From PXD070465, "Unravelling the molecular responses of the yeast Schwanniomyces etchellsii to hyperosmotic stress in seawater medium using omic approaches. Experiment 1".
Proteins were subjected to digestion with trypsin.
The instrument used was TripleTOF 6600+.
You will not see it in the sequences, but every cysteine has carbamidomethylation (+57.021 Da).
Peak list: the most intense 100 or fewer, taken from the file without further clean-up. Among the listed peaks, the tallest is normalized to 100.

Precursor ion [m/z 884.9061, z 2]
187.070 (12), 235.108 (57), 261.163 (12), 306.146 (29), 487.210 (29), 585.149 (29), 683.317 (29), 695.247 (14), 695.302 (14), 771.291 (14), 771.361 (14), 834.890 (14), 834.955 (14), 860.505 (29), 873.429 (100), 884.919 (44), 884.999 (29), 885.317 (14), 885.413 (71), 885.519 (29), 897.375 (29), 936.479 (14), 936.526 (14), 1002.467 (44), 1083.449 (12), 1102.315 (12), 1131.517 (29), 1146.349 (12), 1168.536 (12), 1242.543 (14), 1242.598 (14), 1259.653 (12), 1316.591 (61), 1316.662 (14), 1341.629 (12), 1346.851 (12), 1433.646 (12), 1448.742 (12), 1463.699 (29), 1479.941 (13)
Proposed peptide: YAAFGQEEPTNEVGEK
Estimated probability: 90%
Also possible: none found
PTMs: none
Calculated monoisotopic mass: 1767.7952 Da
Precursor error: +1.4 ppm
Cleavages seen: 6 of 15
Precursor neutral mass: 1767.798 Da
Order not fixed by the main ion series: Y1-A2, G5-Q6, P9-K16
Interpreted peaks: 873.43 y(8), 1316.59 y(12), 235.11 b(2), 1002.47 y(9), 306.15 b(3), 1131.52 y(10), 1242.54 y(11)-NH3, 187.07 GE internal